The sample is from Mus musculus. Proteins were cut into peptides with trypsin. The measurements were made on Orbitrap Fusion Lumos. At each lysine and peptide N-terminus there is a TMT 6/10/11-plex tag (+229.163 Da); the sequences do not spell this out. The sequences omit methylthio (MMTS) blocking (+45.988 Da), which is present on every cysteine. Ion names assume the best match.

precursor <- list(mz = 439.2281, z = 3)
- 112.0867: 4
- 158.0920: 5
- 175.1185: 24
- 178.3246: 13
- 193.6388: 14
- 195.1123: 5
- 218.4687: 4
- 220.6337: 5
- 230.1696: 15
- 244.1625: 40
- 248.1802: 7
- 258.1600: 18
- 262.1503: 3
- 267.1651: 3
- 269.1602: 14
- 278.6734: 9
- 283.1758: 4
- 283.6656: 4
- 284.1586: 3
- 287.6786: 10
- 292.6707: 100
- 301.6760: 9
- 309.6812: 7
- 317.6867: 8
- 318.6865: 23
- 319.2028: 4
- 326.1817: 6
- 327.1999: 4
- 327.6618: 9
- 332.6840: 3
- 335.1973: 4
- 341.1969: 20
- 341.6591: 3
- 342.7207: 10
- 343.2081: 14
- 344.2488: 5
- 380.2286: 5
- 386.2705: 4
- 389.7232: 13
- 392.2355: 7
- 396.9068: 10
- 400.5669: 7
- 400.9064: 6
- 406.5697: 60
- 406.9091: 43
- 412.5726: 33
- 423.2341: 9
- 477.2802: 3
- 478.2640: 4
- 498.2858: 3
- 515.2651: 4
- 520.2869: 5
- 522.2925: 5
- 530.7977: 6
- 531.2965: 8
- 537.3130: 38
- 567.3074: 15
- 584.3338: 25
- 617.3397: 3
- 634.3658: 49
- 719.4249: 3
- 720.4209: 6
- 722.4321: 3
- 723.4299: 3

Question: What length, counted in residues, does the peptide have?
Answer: A total of 9 residues.

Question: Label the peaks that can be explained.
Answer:
175.1185,y1+ +R
343.2081,y3+ +PA
220.6337,y4++ +P
537.3130,y5+ +P
269.1602,y5++
634.3658,y6+ +P
317.6867,y6++
386.2705,b1+ +R
193.6388,b1++
258.1600,b2++ +E
341.6591,b3++ +S[Phospho]
158.0920,y1-NH3+
326.1817,y3-NH3+
423.2341,y4-NH3+
520.2869,y5-NH3+
617.3397,y6-NH3+
498.2858,b2-NH3+
584.3338,b3-H3PO4+
292.6707,b3-H3PO4++
341.1969,b4-H3PO4++
389.7232,b5-H3PO4++
522.2925,b8-H3PO4++
406.5697,parent-H3PO4+++
195.1123,PP internal
112.0867,imm(R-NH3)
230.1696,intact tag

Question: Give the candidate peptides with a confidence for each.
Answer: RES[Phospho]PPPPAR (0.99)

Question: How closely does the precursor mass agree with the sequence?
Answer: Compared with the calculated m/z (439.2289), the error amounts to -1.8 ppm.